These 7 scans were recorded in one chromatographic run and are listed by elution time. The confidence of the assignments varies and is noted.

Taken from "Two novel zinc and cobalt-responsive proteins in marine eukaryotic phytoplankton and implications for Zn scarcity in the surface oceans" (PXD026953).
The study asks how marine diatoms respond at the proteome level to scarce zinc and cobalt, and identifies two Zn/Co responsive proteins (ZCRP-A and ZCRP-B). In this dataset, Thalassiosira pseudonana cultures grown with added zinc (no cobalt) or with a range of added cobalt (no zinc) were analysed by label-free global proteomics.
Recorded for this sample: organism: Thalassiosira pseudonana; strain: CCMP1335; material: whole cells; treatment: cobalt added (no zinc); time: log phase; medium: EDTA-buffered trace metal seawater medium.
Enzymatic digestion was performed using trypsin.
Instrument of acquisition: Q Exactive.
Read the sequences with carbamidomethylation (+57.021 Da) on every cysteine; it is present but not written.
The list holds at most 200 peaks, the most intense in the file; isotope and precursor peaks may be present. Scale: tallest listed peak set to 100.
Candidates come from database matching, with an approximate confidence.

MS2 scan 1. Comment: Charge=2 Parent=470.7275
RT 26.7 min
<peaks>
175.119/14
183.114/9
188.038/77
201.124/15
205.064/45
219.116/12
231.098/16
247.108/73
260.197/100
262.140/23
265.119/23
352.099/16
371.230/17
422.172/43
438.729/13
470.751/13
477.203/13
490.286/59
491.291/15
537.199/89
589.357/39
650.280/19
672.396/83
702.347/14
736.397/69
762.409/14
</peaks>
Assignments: no assignments
Peptide matches: unknown

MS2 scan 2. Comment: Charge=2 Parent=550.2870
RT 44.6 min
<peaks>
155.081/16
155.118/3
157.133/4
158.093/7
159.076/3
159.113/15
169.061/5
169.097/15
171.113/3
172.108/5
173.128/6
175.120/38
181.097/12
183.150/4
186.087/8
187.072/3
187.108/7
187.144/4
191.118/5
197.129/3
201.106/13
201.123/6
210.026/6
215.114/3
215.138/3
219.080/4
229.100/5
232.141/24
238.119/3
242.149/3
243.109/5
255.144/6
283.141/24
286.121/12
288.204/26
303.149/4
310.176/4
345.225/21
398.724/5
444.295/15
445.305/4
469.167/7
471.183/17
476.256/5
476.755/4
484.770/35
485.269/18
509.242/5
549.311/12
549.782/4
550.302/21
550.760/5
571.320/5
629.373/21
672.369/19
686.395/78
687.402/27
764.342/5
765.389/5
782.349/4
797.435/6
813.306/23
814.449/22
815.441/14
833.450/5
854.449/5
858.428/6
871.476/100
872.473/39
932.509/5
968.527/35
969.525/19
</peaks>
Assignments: no assignments
Peptide matches: unknown

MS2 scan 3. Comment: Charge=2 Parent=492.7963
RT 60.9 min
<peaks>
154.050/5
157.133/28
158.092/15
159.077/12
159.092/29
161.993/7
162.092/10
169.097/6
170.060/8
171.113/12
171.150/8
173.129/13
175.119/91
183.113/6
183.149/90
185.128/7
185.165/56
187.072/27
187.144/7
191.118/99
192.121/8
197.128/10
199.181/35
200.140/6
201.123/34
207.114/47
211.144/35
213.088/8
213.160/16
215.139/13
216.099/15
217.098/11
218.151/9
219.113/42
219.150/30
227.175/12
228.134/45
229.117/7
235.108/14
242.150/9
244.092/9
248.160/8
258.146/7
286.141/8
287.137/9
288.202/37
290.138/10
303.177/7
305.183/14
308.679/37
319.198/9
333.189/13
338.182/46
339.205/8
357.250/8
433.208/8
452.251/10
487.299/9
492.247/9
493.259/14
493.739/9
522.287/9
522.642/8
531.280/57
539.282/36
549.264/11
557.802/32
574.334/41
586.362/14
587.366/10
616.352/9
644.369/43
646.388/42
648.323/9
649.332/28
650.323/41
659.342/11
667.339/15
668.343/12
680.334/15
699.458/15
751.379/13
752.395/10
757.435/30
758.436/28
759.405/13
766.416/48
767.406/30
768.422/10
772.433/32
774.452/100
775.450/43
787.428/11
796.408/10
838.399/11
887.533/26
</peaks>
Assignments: no assignments
Peptide matches: unassigned

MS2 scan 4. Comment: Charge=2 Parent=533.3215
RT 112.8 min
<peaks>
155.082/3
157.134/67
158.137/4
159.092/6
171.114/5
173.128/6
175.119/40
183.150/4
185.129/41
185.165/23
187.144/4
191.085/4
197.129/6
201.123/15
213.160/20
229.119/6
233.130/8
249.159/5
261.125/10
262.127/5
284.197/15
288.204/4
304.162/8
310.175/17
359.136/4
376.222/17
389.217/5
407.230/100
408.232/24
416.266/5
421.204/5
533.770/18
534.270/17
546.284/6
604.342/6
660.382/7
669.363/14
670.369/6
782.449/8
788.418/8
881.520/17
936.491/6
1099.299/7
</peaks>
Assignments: 310.175 [y(2)], 407.230 [y(3)], 669.363 [y(5)], 782.449 [y(6)], 881.520 [y(7)], 185.129 [b(2)], 284.197 [b(3)], 389.217 [y(3)-H2O], 157.134 [a(2)], 185.165 [int. IV-CO], 197.129 [int. VP], 213.160 [int. IV], 233.130 [int. PY-CO], 261.125 [int. PY], 376.222 [int. VIY], 158.137 [a(2) isotope], 408.232 [y(3) isotope], 670.369 [y(5) isotope]
Peptide matches:
1) AIVIYVPYK (prob. 0.80)
2) other (prob. 0.20)

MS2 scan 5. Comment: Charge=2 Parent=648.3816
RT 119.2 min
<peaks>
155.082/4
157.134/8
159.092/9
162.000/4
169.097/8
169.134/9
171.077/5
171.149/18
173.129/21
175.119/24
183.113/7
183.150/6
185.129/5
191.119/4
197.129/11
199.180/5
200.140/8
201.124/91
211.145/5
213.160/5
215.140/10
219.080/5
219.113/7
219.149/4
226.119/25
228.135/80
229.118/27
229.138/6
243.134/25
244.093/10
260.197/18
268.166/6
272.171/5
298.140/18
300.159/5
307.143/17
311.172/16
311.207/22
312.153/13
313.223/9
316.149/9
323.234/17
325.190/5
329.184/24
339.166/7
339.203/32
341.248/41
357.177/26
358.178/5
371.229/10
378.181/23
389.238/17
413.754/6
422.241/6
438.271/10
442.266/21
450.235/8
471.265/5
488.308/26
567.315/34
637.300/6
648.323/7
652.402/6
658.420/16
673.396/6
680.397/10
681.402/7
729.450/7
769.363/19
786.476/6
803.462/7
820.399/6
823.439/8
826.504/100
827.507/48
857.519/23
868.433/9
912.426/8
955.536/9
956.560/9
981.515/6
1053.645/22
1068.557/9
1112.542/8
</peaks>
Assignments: 260.197 [y(2)], 389.238 [y(3)], 488.308 [y(4)], 658.420 [y(6)], 729.450 [y(7)], 826.504 [y(8)], 413.754 [y(8)++], 955.536 [y(9)], 228.135 [b(3)], 567.315 [b(6)], 371.229 [y(3)-H2O], 200.140 [a(3)], 226.119 [int. PAG], 298.140 [int. EPA], 339.203 [int. PAGI], 438.271 [int. PAGIV], 229.138 [b(3) isotope], 827.507 [y(8) isotope]
Peptide matches:
1) GGILEPAGIVEIK (prob. 0.95)
Chemical formula: C59H102N14O18; Precursor error: -0.8 ppm; Backbone bonds with an ion: 8 of 12

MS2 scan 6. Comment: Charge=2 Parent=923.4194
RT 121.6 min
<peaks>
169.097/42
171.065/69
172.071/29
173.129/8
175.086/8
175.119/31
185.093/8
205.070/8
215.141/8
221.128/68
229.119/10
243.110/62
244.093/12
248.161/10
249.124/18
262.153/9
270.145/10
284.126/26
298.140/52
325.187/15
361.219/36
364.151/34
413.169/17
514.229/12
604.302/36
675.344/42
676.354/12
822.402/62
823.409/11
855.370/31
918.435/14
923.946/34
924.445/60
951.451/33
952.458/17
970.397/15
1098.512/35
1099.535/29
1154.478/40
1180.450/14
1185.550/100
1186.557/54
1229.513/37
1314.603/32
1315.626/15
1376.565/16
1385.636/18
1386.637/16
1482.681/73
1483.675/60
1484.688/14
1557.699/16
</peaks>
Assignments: no assignments
Peptide matches: unknown

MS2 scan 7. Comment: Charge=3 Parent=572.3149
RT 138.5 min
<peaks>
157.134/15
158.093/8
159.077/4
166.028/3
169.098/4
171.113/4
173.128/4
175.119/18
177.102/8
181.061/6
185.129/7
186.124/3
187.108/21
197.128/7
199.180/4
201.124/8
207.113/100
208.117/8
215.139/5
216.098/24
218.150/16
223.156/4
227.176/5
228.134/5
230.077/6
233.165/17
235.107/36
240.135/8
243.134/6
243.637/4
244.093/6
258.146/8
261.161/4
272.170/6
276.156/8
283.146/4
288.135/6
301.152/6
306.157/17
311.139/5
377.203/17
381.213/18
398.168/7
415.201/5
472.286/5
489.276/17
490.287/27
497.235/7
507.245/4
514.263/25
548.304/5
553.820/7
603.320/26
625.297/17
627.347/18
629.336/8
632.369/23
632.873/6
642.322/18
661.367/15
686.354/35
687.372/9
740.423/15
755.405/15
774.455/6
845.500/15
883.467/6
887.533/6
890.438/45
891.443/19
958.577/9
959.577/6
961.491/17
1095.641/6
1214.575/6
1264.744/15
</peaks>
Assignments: no assignments
Peptide matches: not identified
Several fragments fit a peptide of similar m/z: YASQPAHIELILTEK, 3+, precursor 571.65. Ions: 235.107 [b(2)], 276.156 [y(2)], 377.203 [y(3)], 490.287 [y(4)], 845.500 [y(7)], 958.577 [y(8)], 1095.641 [y(9)]